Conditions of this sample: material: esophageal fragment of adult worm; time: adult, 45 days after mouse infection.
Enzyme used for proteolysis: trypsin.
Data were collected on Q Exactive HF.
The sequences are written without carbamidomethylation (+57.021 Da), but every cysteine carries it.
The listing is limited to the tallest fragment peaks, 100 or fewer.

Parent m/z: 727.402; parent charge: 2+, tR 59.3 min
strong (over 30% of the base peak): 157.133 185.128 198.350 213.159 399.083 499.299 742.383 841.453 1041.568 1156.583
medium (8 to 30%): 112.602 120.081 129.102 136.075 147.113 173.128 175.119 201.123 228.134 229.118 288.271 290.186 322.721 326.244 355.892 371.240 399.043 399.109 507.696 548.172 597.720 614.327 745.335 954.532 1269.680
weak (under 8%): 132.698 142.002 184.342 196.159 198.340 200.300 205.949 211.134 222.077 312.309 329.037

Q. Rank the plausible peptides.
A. AILDSLVQDQPVR (confidence 0.99)

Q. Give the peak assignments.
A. y1 at 175.119; y3 at 371.240; y4 at 499.299; y5 at 614.327; y6 at 742.383; y7 at 841.453; y8 at 954.532; y9 at 1041.568; y10 at 1156.583; y11 at 1269.680; b2 at 185.128; a2 at 157.133; int SL-CO at 173.128; int SL at 201.123; int LV at 213.159; int VQ at 228.134; int LD at 229.118

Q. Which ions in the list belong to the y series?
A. y1, y3, y4, y5, y6, y7, y8, y9, y10 and y11.